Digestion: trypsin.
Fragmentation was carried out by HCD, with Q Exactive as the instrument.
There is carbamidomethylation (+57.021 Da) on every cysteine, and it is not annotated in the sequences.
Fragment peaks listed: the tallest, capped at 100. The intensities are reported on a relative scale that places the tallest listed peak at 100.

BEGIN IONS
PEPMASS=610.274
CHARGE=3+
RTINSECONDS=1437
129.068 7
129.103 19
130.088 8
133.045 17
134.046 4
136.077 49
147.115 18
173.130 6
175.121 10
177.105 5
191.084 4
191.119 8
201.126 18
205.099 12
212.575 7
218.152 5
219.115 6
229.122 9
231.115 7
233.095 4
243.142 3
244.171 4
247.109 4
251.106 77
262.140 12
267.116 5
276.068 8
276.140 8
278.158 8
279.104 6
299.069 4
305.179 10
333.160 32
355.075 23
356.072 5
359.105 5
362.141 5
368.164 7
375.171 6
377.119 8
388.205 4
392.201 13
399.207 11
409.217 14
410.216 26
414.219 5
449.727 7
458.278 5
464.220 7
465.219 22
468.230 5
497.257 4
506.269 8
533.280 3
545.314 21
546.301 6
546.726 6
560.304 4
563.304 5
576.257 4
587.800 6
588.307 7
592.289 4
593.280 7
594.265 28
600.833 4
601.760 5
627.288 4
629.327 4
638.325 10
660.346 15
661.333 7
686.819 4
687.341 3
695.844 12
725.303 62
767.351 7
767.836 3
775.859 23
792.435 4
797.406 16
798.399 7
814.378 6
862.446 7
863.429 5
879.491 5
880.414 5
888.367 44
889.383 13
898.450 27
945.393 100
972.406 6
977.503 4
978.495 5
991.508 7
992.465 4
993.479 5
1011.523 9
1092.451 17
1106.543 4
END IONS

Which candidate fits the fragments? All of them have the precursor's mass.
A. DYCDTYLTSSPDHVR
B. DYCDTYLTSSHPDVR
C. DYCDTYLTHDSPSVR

Selected: C, DYCDTYLTHDSPSVR. In terms of matched b and y ions, the counts are 10 for A, 10 for B and 12 for C.

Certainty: 0.99
Labelled peaks: C(cam) immonium = 133.045; C(cam) immonium 13C = 134.046; Y immonium = 136.077; y1 = 175.121; a2 = 251.106; b2 = 279.104; internal CDT-H2O = 359.105; internal CDT = 377.119; y7²⁺ = 399.207; y8²⁺ = 449.727; y4 = 458.278; y9-H2O²⁺ = 497.257; y9²⁺ = 506.269; y5 = 545.314; y10²⁺ = 587.800; y11-H2O²⁺ = 629.327; y11²⁺ = 638.325; y6 = 660.346; y12-NH3²⁺ = 687.341; y12²⁺ = 695.844; y13-NH3²⁺ = 767.351; y13²⁺ = 775.859; y7 = 797.406; y8 = 898.450; y9 = 1011.523